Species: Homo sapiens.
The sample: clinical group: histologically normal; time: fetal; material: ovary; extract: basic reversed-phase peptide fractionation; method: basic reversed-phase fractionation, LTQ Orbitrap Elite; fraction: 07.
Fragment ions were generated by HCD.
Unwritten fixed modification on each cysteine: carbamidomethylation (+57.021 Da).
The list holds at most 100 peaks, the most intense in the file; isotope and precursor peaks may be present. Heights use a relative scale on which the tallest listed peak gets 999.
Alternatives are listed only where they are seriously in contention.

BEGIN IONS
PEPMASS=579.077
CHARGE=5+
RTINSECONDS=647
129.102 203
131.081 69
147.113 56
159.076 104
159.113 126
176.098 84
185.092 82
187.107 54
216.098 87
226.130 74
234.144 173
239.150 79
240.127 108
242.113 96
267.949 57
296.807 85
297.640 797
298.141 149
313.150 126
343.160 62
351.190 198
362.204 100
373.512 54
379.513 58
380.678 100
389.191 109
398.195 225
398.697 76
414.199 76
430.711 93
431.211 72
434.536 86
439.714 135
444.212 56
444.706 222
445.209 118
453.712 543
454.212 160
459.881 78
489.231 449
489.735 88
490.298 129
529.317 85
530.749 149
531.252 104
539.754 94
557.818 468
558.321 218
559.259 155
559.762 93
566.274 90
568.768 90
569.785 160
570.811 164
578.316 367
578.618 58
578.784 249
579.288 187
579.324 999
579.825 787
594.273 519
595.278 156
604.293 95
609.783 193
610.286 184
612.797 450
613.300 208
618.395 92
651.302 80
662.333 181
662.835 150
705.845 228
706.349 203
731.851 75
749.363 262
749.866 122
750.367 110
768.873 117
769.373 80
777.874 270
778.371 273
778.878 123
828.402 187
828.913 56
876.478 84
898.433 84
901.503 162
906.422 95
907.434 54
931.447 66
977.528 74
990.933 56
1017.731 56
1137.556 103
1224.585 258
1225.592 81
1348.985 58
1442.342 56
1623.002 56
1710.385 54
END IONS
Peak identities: 129.102 y1-H2O; 131.081 int. TG-CO; 147.113 y1; 159.076 int. TG; 159.113 int. SV-CO; 176.098 b3^2+; 185.092 int. PS; 187.107 int. SV; 216.098 int. SQ; 234.144 y2; 240.127 b4^2+; 297.640 b5^2+; 298.141 b5^2+ isotope; 313.150 int. PSQ; 351.190 b3; 362.204 y3; 380.678 b7-H2O^2+; 444.706 b8-H2O^2+; 445.209 b8-H2O^2+ isotope; 453.712 b8^2+; 454.212 b8^2+ isotope; 489.231 b9^2+; 489.735 b9^2+ isotope; 490.298 y4; 530.749 b10-H2O^2+; 531.252 b10-H2O^2+ isotope; 539.754 b10^2+; 559.259 b11-H2O^2+; 559.762 b11-H2O^2+ isotope; 594.273 b5; 595.278 b5 isotope; 609.783 b12-H2O^2+; 610.286 b12-H2O^2+ isotope; 612.797 y10^2+; 613.300 y10^2+ isotope; 618.395 y5; 662.333 y11^2+; 662.835 y11^2+ isotope; 705.845 y12^2+; 706.349 y12^2+ isotope; 749.363 y13^2+; 749.866 y13^2+ isotope; 750.367 y13^2+ 2nd isotope; 768.873 y14-H2O^2+; 769.373 y14-H2O^2+ isotope; 777.874 y14^2+; 778.371 y14^2+ isotope; 778.878 y14^2+ 2nd isotope; 828.402 y15^2+; 876.478 y7; 898.433 y17-H2O^2+; 906.422 b8; 977.528 y8; 1137.556 y9; 1224.585 y10; 1225.592 y10 isotope
Rank 1: RGHQDPSQATGTTGSSVSCTEEKKQSK (confidence 99%)
Explained intensity: 60%; Backbone bonds with an ion: 20 of 26; Source protein: Protein FAM210B, mitochondrial (FAM210B, Q96KR6); Order not fixed by the main ion series: R1-H3, P6-Q8, G11-T12